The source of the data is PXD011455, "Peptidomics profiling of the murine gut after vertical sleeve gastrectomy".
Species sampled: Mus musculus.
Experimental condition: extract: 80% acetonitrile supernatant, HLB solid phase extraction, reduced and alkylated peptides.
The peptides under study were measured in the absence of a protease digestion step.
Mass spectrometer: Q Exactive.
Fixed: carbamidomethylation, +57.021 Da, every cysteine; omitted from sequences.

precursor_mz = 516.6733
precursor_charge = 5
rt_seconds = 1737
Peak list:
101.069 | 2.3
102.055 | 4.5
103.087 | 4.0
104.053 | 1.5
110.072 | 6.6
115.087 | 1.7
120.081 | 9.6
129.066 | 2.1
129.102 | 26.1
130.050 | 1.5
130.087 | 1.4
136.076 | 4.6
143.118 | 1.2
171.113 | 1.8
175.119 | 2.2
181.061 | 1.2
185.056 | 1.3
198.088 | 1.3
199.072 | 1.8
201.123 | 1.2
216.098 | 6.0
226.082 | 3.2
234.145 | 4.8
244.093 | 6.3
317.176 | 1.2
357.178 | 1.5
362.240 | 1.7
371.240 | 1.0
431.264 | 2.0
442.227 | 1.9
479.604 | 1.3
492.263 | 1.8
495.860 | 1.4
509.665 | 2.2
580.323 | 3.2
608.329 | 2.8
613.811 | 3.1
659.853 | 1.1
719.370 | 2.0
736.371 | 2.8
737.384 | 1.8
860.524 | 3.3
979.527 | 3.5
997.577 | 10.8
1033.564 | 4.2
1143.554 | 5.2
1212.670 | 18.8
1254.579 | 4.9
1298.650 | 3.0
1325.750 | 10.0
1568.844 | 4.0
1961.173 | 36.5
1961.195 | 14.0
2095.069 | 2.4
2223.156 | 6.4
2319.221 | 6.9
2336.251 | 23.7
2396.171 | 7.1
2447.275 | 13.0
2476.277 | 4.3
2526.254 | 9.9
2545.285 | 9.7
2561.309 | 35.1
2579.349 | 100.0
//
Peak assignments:
* 102.06 = immonium E
* 110.07 = immonium H
* 120.08 = immonium F
* 129.10 = y1-H2O
* 130.09 = y1-NH3
* 216.10 = a2
* 226.08 = b2-H2O
* 234.15 = y2
* 244.09 = b2
* 357.18 = b3
* 362.24 = y3
* 442.23 = b7 2+
* 736.37 = b6
* 860.52 = y8
* 997.58 = y9
* 1212.67 = y11
* 1254.58 = b10
* 1325.75 = y12
* 1568.84 = y14
* 2095.07 = y18
* 2223.16 = y19
* 2319.22 = y20-NH3
* 2336.25 = y20
* 2447.28 = y21-H2O
* 2579.35 = precursor
Rank 1: NEIKNHFQDQISQHGKEAIKSK
Match confidence: high
Modified residues: none | Molecular formula: C111H179N35O36 | Error: +1.9 ppm | Explained intensity: 60% | Cleavages seen: 12 of 21 | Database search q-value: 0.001 | Precursor neutral mass: 2578.330 Da | Order not shown by the fragments: N1-E2, N5-H6, D9-Q10, S12-Q13, G15-I19, S21-K22